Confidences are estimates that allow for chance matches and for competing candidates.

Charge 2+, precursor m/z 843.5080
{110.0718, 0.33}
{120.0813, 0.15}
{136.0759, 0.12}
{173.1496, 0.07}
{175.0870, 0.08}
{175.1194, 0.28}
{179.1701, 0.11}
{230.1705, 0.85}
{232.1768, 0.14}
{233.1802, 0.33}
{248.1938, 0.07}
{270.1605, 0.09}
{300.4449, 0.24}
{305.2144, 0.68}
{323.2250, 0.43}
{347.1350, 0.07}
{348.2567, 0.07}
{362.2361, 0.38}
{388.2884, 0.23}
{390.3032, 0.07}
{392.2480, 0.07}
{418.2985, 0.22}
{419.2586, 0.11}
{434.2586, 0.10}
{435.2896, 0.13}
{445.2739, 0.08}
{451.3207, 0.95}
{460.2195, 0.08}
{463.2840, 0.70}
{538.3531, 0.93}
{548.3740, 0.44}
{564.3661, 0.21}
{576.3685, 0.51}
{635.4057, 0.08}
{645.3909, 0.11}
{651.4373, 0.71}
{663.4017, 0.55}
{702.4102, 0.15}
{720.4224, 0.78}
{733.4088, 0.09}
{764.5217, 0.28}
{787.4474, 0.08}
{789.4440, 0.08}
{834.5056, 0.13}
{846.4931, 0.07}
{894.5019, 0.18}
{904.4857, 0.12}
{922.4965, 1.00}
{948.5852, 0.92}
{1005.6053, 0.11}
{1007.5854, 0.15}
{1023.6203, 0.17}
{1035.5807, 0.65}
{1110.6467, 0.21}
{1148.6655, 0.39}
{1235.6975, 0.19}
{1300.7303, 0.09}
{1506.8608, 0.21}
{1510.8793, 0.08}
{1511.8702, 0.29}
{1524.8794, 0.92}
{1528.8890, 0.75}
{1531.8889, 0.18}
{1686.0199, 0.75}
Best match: (+304.21)-GTLSGW(+15.99)ILSK(+304.21)
ID confidence: 90%
Calculated monoisotopic mass: 1685.0009 Da; Precursor error: +0.3 ppm; Matched intensity: 64%; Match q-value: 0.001; Protein's organism: Homo sapiens; Order not shown by the fragments: none
Ions assigned:
| m/z | ion |
|---|---|
| 305.21 | cleaved tag |
| 347.14 | internal SGW(+15.99) |
| 362.24 | b1 |
| 435.29 | a2 |
| 445.27 | b2-H2O |
| 451.32 | y1 |
| 460.22 | internal LSGW(+15.99) |
| 463.28 | b2 |
| 538.35 | y2 |
| 548.37 | a3 |
| 576.37 | b3 |
| 635.41 | a4 |
| 645.39 | b4-H2O |
| 651.44 | y3 |
| 663.40 | b4 |
| 702.41 | b5-H2O |
| 720.42 | b5 |
| 764.52 | y4 |
| 834.51 | prec-H2O^2 |
| 894.50 | a6 |
| 904.49 | b6-H2O |
| 922.50 | b6 |
| 948.59 | y5-H2O |
| 1005.61 | y6-H2O |
| 1007.59 | a7 |
| 1023.62 | y6 |
| 1035.58 | b7 |
| 1110.65 | y7 |
| 1148.67 | b8 |
| 1235.70 | b9 |
| 1686.02 | prec |

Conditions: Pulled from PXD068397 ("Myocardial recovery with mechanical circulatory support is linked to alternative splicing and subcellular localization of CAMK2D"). Sampled organism(s): Homo sapiens. Digestion: trypsin. Instrument: Q Exactive HF-X. Multiply charged fragments may be listed at their singly charged m/z, since the data were charge-deconvoluted.